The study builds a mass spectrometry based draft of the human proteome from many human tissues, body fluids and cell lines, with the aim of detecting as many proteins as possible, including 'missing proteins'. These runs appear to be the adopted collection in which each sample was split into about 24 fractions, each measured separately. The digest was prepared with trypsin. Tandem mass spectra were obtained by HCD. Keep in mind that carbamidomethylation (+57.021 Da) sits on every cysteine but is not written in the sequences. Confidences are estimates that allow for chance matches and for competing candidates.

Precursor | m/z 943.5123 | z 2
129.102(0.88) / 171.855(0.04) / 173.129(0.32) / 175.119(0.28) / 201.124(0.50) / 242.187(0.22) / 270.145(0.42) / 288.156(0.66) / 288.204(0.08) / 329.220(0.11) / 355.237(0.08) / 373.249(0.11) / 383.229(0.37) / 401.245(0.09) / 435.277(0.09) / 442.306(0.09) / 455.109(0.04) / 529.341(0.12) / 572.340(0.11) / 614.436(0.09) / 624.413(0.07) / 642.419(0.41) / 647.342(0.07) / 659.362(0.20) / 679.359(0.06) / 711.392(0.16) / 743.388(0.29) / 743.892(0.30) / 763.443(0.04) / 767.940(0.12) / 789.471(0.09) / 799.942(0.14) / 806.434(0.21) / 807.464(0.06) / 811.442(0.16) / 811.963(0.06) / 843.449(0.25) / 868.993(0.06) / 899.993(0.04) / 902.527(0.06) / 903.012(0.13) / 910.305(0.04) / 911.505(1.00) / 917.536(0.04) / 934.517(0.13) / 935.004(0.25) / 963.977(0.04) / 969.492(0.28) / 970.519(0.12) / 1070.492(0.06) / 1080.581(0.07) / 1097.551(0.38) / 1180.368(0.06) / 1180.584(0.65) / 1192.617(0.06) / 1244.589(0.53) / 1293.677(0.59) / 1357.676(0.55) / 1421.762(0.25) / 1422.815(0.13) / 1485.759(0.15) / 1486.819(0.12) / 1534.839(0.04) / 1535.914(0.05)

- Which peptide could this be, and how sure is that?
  {"SLSLKIM[Oxidation]QYFSHFIR": "90%"}

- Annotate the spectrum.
  175.119 (y1) | 288.204 (y2) | 435.277 (y3) | 572.340 (y4) | 659.362 (y5) | 806.434 (y6) | 969.492 (y7) | 1097.551 (y8) | 1244.589 (y9) | 1357.676 (y10) | 1485.759 (y11) | 743.388 (y11^2) | 799.942 (y12^2) | 843.449 (y13^2) | 899.993 (y14^2) | 201.124 (b2) | 288.156 (b3) | 401.245 (b4) | 529.341 (b5) | 642.419 (b6) | 1080.581 (b9) | 1293.677 (y10-64) | 711.392 (y11-64^2) | 270.145 (b3-18) | 383.229 (b4-18) | 624.413 (b6-18) | 173.129 (a2) | 911.505 (p-64^2) | 935.004 (p-17^2) | 242.187 (internal-LK) | 329.220 (internal-SLK) | 442.306 (internal-LSLK) | 743.892 (y11^2 M+1)

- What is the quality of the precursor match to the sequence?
  By calculation the m/z is 943.5033, which means an error of +9.6 ppm.

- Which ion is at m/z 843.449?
  m/z 843.449 is assigned as y13^2, that is, the last 13 residues (SLKIMQYFSHFIR), charge 2+.

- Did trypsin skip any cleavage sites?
  No cut occurred after K5, so the count is 1.